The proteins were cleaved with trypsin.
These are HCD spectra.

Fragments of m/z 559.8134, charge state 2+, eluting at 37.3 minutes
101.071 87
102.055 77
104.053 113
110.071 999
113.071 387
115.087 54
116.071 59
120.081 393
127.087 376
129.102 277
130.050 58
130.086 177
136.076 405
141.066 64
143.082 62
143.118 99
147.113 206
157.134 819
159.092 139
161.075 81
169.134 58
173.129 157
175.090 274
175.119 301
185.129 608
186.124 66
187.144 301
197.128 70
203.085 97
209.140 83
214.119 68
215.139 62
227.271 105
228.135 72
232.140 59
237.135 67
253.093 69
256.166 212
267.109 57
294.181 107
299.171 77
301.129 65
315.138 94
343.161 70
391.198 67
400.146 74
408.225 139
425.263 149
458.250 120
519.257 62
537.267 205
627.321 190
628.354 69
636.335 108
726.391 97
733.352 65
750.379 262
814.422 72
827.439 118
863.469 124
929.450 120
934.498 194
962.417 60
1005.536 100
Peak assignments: {"147.113": "y1", "294.181": "y2", "408.225": "y3", "537.267": "y4", "636.335": "y5", "750.379": "y6", "863.469": "y7", "934.498": "y8", "1005.536": "y9", "185.129": "b2", "256.166": "b3", "129.102": "y1-H2O", "130.086": "y1-NH3", "391.198": "y3-NH3", "519.257": "y4-H2O", "733.352": "y6-NH3", "157.134": "a2", "299.171": "ALN internal", "343.161": "NVE internal", "102.055": "immonium E", "120.081": "immonium F"}
Best candidate: LAALNVENFK - near certain, 99%
Chemical formula: C51H83N13O15
Monoisotopic mass: 1117.6132 Da
Error: -0.8 ppm
Matched intensity: 41%
Backbone bonds with an ion: 9 of 9
Precursor neutral mass: 1117.612 Da
Peptide ends: one end was not made by the enzyme
Order taken from the database: none